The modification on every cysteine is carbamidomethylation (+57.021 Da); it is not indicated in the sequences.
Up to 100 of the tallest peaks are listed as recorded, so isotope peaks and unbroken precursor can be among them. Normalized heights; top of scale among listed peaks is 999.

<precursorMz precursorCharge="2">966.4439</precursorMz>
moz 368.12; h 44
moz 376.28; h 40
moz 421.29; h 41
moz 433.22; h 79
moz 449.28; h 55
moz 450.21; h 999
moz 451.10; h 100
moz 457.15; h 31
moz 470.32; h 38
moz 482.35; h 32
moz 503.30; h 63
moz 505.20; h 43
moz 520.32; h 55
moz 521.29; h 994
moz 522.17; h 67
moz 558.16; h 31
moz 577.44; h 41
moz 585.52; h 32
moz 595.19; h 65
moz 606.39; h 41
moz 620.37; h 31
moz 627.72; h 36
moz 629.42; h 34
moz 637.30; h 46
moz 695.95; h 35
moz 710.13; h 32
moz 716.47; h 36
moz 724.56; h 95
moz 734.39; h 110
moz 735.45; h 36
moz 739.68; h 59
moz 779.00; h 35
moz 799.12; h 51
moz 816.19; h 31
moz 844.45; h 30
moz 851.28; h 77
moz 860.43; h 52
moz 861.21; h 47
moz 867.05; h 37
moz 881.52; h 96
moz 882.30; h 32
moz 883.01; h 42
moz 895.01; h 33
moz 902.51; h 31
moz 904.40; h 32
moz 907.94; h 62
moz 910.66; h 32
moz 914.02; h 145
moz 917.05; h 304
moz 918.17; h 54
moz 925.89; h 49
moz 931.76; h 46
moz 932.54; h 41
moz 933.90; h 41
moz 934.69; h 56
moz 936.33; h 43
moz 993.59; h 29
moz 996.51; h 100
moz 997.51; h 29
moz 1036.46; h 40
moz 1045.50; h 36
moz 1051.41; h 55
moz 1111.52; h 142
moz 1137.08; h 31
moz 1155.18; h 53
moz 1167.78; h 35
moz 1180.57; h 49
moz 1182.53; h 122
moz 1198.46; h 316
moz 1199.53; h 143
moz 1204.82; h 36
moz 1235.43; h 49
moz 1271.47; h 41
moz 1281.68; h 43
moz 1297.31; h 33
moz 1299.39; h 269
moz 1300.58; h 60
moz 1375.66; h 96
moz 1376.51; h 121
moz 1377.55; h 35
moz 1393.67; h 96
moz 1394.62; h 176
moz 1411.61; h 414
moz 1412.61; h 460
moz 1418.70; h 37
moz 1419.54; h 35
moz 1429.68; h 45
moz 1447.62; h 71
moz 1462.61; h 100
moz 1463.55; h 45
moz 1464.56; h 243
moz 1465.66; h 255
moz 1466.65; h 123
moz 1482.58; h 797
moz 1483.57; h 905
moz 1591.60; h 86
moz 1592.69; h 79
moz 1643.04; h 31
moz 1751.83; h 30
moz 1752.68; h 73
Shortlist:
- VLQEYTSDDM(ox)NVAPGDR(+6) [very strong]
Mods: oxidation on M10 and a heavy SILAC label on R17 | Calculated mass: 1930.8674 Da | Mass error: +3.0 ppm | Cleavages seen: 12 of 16 | From protein: Brefeldin A-inhibited guanine nucleotide-exchange protein 2 (ARFGEF2, Q9Y6D5) | Protein positions: 1307-1323 | Neutral mass: 1930.873 Da | Stretches of unproven order: T6-S7, M10-N11, P14-D16
Ion assignments:
450.21 y4
521.29 y5
620.37 y6
881.52 y8
996.51 y9
1111.52 y10
1299.39 y12
1462.61 y13
1591.60 y14
860.43 y15²⁺
917.05 y16²⁺
470.32 b4
1051.41 b9
1411.61 b12
1482.58 b13
1751.83 b16
433.22 y4-NH3
503.30 y5-H2O
1393.67 b12-H2O
1394.62 b12-NH3
1464.56 b13-H2O
1465.66 b13-NH3
734.39 y7 or b6
1198.46 y11 or b10
451.10 y4 isotope
522.17 y5 isotope
997.51 y9 isotope
1300.58 y12 isotope
1463.55 y13 isotope
1466.65 b13-NH3 isotope
1483.57 b13 isotope
1592.69 y14 isotope

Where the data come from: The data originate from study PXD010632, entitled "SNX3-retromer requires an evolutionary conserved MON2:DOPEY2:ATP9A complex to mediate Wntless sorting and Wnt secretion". Sampled organism(s): Homo sapiens. Sample details: strain: RPE-1; material: cell lysate; extract: GFP nanotrap immunoprecipitation; silac channels: GFP (light), GFP-SNX3 (medium), GFP-SNX12 (heavy). The protease used was trypsin. Precursors were fragmented using CID; instrument: LTQ Orbitrap Velos. The fragment scans are low resolution (about ±0.5 m/z).